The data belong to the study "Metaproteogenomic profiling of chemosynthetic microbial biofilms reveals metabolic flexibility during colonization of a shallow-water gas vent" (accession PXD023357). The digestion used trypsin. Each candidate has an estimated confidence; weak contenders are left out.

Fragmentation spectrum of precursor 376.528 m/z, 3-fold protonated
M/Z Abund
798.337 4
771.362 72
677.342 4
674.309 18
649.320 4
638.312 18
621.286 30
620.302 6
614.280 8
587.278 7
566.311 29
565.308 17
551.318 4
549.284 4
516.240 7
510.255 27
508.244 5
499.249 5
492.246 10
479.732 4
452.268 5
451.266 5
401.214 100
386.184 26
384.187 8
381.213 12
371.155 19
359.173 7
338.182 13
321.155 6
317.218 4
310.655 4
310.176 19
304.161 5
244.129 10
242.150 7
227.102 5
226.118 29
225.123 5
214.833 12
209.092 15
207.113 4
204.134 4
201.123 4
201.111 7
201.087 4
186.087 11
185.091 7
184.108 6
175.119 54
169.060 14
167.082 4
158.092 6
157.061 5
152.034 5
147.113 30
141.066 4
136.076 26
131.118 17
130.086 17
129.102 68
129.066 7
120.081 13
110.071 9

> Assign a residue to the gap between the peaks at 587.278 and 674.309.
The residue mass of serine (S) is 87.032, which matches the gap of 87.031.

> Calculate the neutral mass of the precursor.
1126.562 Da, found by subtracting 1.00728 from the m/z and multiplying the difference by 3.

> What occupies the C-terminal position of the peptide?
R, arginine.

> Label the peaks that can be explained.
158.092: y1-NH3, 175.119: y1, 201.111: y3++, 201.123: a2, 304.161: y2, 371.155: internal-PSAD, 384.187: y3-NH3, 386.184: y7++, 401.214: y3, 516.240: y4, 587.278: y5, 674.309: y6, 771.362: y7

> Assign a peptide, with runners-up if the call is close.
IDKPSADPER
Assignment confidence: firm, 99%
Not ruled out: none close

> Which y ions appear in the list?
y1, y2, y3, y4, y5, y6 and y7.

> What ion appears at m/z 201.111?
m/z 201.111 is y3++: the last 3 residues (PER), charge 2+.

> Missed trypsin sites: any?
None were missed.